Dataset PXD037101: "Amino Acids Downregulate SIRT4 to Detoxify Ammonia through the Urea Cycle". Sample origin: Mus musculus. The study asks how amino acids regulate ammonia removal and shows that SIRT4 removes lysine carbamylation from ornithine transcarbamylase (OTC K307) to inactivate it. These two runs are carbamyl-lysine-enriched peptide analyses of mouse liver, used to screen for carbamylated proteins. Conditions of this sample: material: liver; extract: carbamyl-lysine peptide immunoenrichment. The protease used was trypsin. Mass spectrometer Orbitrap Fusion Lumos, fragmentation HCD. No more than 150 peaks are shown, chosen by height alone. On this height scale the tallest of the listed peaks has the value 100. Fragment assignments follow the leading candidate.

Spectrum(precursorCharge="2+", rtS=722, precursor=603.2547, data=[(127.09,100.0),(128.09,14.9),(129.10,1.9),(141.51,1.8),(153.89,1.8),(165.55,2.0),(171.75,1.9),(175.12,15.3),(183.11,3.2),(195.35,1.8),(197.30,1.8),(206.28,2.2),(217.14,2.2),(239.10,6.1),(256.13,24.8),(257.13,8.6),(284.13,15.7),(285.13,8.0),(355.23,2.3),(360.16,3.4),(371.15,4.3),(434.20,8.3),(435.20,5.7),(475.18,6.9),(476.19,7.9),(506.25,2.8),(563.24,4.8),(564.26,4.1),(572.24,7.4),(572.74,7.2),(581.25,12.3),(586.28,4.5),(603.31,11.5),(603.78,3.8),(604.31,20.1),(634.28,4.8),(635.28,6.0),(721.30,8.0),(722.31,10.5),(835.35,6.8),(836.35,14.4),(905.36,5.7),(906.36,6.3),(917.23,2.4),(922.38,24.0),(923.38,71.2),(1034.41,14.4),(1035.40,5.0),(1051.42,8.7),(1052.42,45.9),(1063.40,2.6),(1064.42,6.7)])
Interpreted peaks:
175.12: y1
434.20: y4
563.24: y5
634.28: y6
721.30: y7
835.35: y8
922.38: y9
1051.42: y10
284.13: b2
371.15: b3
572.24: b5
905.36: y9-NH3
1034.41: y10-NH3
127.09: a1
256.13: a2
128.09: a1 13C
257.13: a2 13C
Match: [+57.0215]-PESNSAEGSDR
Estimated confidence: 90%
Molecular formula: C45H72N16O23
Monoisotopic mass: 1204.4956 Da
Error: -0.6 ppm
Cleavages seen: 8 of 10
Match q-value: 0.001
Neutral mass: 1204.495 Da
Stretches of unproven order: G8-D10